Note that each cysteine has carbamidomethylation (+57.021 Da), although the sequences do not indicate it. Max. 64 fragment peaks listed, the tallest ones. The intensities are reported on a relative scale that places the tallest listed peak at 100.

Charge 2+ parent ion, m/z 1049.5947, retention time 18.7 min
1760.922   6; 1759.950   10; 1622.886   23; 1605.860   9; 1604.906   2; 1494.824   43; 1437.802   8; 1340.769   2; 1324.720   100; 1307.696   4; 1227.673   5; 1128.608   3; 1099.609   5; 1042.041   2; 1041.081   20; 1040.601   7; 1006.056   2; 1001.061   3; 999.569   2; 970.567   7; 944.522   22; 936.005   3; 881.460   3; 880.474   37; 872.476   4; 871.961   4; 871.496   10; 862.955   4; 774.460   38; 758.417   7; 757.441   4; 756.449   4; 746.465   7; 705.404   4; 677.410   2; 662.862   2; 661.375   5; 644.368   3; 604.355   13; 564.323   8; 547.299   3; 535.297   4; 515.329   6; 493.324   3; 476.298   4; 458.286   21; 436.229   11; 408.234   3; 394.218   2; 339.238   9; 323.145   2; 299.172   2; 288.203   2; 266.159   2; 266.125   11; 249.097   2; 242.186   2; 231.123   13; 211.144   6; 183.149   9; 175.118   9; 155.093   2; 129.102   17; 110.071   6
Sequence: PIKHQGLPQEVLNENLLR - 0.99
Modified residues: none
Calculated monoisotopic mass: 2097.1695 Da
Precursor mass error: +2.6 ppm
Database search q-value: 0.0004
Species: Bos taurus
Measured neutral mass: 2097.175 Da
Order not fixed by the main ion series: P8-Q9, N15-L16
Matched peaks: {"110.071": "H immonium", "175.118": "y1", "183.149": "a2", "211.144": "b2", "242.186": "IK internal", "266.125": "HQ internal", "266.159": "KH internal", "288.203": "y2", "299.172": "QGL internal", "323.145": "HQG internal", "339.238": "b3", "394.218": "KHQ internal", "436.229": "HQGL internal", "458.286": "b4-H2O", "476.298": "b4", "515.329": "y4", "604.355": "b5", "644.368": "y5", "661.375": "b6", "662.862": "y11^2", "746.465": "a7", "756.449": "b7-H2O", "757.441": "b7-NH3", "758.417": "y6", "774.460": "b7", "871.496": "y7", "871.961": "y15-NH3^2", "880.474": "y15^2", "936.005": "y16-NH3^2", "944.522": "y16^2", "970.567": "y8", "999.569": "b9", "1001.061": "y17^2", "1041.081": "precursor-NH3^2", "1099.609": "y9", "1128.608": "b10", "1227.673": "b11", "1307.696": "y11-NH3", "1324.720": "y11", "1340.769": "b12", "1437.802": "y12", "1494.824": "y13", "1605.860": "y14-NH3", "1622.886": "y14", "1759.950": "y15"}

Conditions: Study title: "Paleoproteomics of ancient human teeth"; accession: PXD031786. Source species: Homo sapiens. Experimental condition: material: ancient tooth. Protease used: trypsin. The mass spectrometer was Orbitrap Exploris 480.